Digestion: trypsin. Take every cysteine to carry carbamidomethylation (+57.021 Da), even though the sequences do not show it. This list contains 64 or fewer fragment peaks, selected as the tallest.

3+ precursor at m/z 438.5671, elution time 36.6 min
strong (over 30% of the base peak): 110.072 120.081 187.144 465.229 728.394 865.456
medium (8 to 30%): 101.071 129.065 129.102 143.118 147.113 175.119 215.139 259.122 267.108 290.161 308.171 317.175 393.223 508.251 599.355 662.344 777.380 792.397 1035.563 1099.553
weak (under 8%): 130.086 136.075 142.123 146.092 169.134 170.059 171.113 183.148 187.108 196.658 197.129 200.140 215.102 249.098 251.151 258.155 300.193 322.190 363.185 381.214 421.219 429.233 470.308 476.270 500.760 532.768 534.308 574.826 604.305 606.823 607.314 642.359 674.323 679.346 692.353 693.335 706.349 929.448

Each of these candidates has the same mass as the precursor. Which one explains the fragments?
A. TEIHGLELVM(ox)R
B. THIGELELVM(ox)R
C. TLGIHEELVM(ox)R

C: TLGIHEELVM(ox)R.

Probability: 0.99
Peak assignments: y1 at 175.119, y3 at 421.219, y4 at 534.308, y6 at 792.397, y7 at 929.448, y7²⁺ at 465.229, y9 at 1099.553, y10²⁺ at 606.823, b2 at 215.139, y2-CH4SO at 258.155, y4-CH4SO at 470.308, y5-CH4SO at 599.355, y6-CH4SO at 728.394, y7-CH4SO at 865.456, y9-CH4SO at 1035.563, y10-CH4SO²⁺ at 574.826, b2-H2O at 197.129, b6-H2O²⁺ at 317.175, a2 at 187.144, int. GIH at 308.171, imm H at 110.072